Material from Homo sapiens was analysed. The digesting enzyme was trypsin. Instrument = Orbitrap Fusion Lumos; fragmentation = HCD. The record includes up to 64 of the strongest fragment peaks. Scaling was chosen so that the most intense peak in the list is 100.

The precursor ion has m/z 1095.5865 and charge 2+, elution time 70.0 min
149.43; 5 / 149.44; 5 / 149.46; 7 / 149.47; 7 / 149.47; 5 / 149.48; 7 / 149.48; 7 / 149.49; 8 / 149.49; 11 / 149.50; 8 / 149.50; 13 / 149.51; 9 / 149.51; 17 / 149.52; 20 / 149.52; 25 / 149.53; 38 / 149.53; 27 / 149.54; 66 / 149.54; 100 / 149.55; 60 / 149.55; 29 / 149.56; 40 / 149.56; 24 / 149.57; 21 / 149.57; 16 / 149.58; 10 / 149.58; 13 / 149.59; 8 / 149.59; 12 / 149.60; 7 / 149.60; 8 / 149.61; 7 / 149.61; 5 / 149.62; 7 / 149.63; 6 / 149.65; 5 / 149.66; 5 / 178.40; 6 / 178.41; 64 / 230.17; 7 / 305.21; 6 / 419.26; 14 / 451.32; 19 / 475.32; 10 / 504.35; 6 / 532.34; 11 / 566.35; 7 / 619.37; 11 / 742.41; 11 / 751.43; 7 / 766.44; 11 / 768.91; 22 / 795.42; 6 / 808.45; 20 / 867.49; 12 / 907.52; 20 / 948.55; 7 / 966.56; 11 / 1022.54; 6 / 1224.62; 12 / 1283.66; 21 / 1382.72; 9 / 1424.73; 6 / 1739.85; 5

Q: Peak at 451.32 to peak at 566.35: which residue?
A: Spacing 115.03 -> aspartate (D), residue mass 115.03.

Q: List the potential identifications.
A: [TMTpro]-NISFTVW[Oxidation]DVGGQDK[TMTpro], 0.90

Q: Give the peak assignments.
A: b8 = 1283.66; y5 = 808.45; y6 = 907.52; y1 = 451.32; b1 = 419.26; y8 = 1224.62; b5 = 867.49; b2 = 532.34; b3 = 619.37; b6 = 966.56; b4 = 766.44; b9 = 1382.72; y2 = 566.35; y4 = 751.43; b6-H2O = 948.55; y7 = 1022.54; y10 = 1424.73; cleaved tag = 305.21; a2 = 504.35; b13 = 1739.85